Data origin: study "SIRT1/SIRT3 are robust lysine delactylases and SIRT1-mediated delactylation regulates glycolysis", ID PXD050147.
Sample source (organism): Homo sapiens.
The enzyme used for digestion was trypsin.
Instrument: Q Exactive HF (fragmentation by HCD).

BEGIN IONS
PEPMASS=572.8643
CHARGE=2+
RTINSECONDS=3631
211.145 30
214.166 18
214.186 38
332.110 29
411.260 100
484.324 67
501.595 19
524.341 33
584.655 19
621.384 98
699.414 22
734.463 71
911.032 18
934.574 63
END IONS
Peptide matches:
#1 PLK[Lactyl]IHPLVR [very likely, 90%]
Mods: lactylation on K3; Chemical formula: C54H93N15O12; Theoretical neutral mass: 1143.7128 Da; Precursor error: +1.1 ppm; Cleavages seen: 4 of 8; Source protein: Metastasis-associated protein MTA2 (MTA2, O94776); Neutral mass: 1143.714 Da; Cleavage: one end was not made by the enzyme; Residues the ladder does not order: P1-L2, P6-R9
Matched peaks: 211.145 [b2] | 411.260 [b3] | 484.324 [y4] | 524.341 [b4] | 621.384 [y5] | 734.463 [y6] | 934.574 [y7]